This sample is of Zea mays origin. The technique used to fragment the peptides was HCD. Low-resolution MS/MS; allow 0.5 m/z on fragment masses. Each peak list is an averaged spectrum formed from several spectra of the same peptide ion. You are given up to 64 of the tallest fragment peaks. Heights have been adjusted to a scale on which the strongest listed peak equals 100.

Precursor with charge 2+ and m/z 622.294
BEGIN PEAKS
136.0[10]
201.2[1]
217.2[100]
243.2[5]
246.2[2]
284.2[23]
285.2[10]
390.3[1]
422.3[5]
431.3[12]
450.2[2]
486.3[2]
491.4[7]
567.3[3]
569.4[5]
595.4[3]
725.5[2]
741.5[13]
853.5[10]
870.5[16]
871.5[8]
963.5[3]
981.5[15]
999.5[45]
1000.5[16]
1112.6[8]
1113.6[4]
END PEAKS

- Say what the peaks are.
  imm Y = 136.0 | a_2 = 217.2 | y_2 = 284.2 | y_3 = 431.3 | y_7-H2O^2 = 491.4 | y_5 = 741.5 | y_6-NH3 = 853.5 | y_6 = 870.5 | y_6 iso1 = 871.5 | y_7-H2O = 981.5 | y_7 = 999.5 | y_7 iso1 = 1000.5 | y_8 = 1112.6 | y_8 iso1 = 1113.6

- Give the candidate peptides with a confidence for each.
  MIEEYFFHK (0.99)